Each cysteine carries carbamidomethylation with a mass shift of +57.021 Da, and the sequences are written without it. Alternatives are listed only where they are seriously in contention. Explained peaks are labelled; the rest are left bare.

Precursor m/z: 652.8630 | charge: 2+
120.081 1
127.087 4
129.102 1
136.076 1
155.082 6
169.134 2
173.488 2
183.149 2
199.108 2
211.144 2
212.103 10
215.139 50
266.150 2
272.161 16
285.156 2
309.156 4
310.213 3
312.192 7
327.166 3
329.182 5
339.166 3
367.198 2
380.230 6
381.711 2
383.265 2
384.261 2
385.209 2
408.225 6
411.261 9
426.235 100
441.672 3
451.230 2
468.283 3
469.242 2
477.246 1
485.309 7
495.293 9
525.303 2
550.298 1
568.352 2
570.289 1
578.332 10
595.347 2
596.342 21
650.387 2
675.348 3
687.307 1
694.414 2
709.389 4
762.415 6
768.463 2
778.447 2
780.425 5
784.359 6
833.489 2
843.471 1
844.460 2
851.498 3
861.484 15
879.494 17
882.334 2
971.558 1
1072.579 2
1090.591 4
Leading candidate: no confident match
Measured neutral mass: 1303.711 Da

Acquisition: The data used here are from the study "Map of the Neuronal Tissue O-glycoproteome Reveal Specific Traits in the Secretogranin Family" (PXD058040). The specimen is from Homo sapiens. Conditions of this sample: strain: SH-SY5Y; material: conditioned culture medium (secretome); genotype: wild type; medium: serum-free RPMI. Digest: trypsin. The mass spectrometer used was Orbitrap Fusion, with HCD as the fragmentation method.